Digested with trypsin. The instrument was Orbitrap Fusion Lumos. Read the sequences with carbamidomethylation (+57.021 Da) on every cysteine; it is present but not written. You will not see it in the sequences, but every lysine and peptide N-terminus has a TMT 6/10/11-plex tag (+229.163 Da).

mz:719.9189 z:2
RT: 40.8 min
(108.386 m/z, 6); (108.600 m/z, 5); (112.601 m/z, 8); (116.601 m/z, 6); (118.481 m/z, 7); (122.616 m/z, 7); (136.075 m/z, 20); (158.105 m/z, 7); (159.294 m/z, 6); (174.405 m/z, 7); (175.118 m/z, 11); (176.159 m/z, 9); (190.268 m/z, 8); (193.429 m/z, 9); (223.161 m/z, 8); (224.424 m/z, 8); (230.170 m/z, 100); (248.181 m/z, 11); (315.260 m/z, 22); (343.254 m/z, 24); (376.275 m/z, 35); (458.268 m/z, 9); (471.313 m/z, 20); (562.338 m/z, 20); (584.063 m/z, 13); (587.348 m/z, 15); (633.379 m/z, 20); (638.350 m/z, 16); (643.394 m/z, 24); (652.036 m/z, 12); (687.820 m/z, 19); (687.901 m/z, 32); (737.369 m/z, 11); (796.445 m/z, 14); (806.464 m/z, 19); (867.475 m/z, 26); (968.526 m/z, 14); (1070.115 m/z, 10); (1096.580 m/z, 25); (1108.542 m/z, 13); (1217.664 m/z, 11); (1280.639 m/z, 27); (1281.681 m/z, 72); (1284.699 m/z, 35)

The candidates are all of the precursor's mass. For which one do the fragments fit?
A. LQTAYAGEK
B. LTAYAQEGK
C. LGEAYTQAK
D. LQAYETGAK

A, namely LQTAYAGEK.

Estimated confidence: 99%
Peak identities: 376.28 is y1, 562.34 is y3, 633.38 is y4, 796.45 is y5, 867.48 is y6, 968.53 is y7, 1096.58 is y8, 343.25 is b1, 471.31 is b2, 643.39 is b4, 806.46 is b5, 315.26 is a1, 136.08 is Imm-Y, 230.17 is whole tag